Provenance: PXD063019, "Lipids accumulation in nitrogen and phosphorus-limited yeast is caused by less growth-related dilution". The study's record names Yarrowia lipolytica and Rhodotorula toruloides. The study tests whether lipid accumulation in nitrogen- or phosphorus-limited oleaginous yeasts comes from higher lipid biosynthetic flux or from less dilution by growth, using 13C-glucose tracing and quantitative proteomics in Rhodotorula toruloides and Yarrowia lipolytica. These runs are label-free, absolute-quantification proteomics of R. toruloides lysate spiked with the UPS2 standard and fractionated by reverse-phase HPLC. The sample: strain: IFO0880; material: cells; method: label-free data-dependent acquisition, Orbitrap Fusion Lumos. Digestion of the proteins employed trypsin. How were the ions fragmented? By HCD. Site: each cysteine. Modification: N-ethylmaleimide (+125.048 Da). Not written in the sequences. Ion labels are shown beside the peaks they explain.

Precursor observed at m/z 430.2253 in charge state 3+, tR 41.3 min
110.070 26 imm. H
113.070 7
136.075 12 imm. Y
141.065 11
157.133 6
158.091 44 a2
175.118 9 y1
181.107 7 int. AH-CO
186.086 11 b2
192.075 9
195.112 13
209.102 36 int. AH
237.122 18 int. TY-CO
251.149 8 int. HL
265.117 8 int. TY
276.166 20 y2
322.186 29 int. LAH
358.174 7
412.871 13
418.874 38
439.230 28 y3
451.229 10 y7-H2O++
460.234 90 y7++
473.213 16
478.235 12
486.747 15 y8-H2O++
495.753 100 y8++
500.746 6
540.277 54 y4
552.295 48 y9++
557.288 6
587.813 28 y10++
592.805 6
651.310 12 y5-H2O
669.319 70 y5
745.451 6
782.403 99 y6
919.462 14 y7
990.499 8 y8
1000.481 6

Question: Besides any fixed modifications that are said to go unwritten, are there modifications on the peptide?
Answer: None to report.

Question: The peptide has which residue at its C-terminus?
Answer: Arginine [R].

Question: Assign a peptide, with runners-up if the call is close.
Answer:
- NALAHLETYTR	99%

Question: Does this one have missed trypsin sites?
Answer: There are none.